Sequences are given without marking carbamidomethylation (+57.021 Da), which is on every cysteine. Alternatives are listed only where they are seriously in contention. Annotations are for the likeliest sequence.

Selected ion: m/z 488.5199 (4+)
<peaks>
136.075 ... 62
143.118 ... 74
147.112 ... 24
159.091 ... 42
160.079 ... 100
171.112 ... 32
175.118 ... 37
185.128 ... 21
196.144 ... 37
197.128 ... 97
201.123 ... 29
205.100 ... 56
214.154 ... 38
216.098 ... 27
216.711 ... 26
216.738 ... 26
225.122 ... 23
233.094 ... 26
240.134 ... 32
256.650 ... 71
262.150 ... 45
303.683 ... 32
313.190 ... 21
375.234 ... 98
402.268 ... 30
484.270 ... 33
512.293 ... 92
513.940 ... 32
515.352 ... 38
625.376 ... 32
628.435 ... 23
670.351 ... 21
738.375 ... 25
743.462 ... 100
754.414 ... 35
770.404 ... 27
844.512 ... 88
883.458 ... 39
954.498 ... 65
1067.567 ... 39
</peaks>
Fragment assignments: 375.234 [y3], 512.293 [y4], 143.118 [int LG-CO], 256.650 [y4^2+], 954.498 [y8], 262.150 [y2], 883.458 [y7], 214.154 [a2], 175.118 [y1], 754.414 [y6], 171.112 [int LG], 513.940 [y13^3+], 625.376 [y5], 201.123 [int LS], 216.098 [int SQ], 770.404 [y13^2+], 738.375 [b7-H2O], 225.122 [b2-NH3], 185.128 [int LA], 313.190 [y5^2+]
Potential peptides: {"QLGLSQEKLAEELHISR": 0.99}
Modified residues: none; Molecular formula: C84H143N25O28; Backbone bonds with an ion: 9 of 16; Protein match: Helix-turn-helix transcriptional regulator (IGS65_004060, A0AAX1K4L2); Residues: 15-31; Observed mass: 1950.050 Da

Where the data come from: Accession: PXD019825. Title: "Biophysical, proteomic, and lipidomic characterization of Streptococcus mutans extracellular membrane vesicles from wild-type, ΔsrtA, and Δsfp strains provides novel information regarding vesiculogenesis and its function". Organism of origin: Streptococcus mutans serotype C. Conditions of this sample: material: cytoplasmic membrane; medium: Terleckyj defined medium; genotype: wild type. Digestion was done with trypsin. Tandem mass spectra were obtained on Q Exactive HF.